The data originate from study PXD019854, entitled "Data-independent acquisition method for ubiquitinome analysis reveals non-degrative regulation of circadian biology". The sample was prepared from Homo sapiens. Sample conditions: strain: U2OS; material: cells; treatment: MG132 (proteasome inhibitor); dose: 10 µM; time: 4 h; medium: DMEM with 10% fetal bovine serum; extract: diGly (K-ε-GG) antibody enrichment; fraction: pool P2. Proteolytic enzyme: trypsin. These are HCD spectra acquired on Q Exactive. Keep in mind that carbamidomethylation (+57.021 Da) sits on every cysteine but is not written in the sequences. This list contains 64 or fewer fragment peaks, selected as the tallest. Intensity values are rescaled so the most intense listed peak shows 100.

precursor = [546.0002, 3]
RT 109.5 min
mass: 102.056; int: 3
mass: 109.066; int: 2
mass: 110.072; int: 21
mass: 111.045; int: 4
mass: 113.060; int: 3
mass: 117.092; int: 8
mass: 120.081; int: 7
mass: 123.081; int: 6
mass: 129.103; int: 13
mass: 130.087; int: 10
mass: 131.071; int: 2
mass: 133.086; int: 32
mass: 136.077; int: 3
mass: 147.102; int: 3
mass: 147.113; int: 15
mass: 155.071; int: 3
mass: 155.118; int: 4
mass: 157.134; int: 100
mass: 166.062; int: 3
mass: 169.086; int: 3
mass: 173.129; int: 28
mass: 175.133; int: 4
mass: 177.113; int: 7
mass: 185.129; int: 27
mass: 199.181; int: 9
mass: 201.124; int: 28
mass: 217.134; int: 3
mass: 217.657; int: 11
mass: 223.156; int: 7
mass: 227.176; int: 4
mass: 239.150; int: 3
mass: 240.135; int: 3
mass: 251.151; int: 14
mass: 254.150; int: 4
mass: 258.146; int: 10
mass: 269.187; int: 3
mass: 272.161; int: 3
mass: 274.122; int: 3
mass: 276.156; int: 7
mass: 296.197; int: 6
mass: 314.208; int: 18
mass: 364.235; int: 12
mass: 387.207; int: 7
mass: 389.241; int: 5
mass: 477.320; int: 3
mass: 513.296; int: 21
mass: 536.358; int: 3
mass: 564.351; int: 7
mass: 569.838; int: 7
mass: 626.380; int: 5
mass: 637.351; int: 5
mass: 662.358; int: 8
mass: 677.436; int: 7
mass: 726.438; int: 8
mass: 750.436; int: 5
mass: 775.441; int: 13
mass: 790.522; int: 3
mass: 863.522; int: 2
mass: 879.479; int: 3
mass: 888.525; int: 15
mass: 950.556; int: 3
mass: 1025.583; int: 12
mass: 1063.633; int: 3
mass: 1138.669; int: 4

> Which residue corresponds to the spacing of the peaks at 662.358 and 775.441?
That is a gap of 113.083, so it matches leucine or isoleucine (L/I) (residue mass 113.084).

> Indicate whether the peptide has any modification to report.
No, none.

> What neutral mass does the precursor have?
In daltons, 1634.979, from (m/z − 1.00728) × 3.

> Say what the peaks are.
147.11: y1+
276.16: y2+
389.24: y3+
662.36: y5+
775.44: y6+
888.53: y7+
1025.58: y8+
513.30: y8++
1138.67: y9+
569.84: y9++
626.38: y10++
726.44: y12++
185.13: b2+
272.16: b3+
129.10: y1-H2O+
130.09: y1-NH3+
258.15: y2-H2O+
254.15: b3-H2O+
157.13: a2+
173.13: int. LS-CO
199.18: int. II-CO
201.12: int. LS
223.16: int. LH-CO
227.18: int. II
251.15: int. LH
274.12: int. IC
296.20: int. LSI-H2O
314.21: int. LSI
364.24: int. ILH
387.21: int. LIC
477.32: int. IILH
102.06: imm. E
110.07: imm. H

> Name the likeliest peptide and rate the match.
{"ALSIILHLICLLEK": 0.99}

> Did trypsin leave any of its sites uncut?
None were missed.